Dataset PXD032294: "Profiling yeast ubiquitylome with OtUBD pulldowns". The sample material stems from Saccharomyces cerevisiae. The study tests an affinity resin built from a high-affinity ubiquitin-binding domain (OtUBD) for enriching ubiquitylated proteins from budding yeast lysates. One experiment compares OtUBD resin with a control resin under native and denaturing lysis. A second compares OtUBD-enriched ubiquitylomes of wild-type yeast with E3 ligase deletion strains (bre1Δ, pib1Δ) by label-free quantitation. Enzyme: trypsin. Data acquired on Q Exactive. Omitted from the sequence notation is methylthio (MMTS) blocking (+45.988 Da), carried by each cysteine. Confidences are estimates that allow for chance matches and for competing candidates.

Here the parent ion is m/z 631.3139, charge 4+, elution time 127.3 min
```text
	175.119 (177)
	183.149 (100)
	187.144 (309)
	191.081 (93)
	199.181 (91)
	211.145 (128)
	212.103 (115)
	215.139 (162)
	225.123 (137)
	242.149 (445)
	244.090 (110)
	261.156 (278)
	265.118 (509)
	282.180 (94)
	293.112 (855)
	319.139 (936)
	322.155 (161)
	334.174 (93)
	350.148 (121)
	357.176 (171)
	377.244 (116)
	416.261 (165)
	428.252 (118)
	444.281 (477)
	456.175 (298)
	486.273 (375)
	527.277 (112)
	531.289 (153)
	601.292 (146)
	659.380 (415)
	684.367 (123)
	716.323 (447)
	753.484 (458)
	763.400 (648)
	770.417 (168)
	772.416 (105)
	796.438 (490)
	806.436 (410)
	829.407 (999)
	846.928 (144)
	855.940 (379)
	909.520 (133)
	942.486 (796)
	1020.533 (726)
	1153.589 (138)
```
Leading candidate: GIYEYWGQGTTLDELHKDIQR - very strong, 99%
Modifications: none
Elemental formula: C113H168N30O36
Error: +1.1 ppm
Share of listed intensity explained: 26%
Neutral mass: 2521.226 Da
Residues the ladder does not order: G1-Y3, E4-W6, G7-Q8, G9-T10, T11-L12, D13-E14, I19-Q20
Fragment assignments: y1 = 175.12, b3 = 334.17, int(DIQ) = 357.18, y3 = 416.26, int(YEY) = 456.18, y4 = 531.29, y5 = 659.38, y11^2 = 684.37, y13^2 = 763.40, y6 = 796.44, y15-H2O^2 = 846.93, y15^2 = 855.94, y7 = 909.52, y9 = 1153.59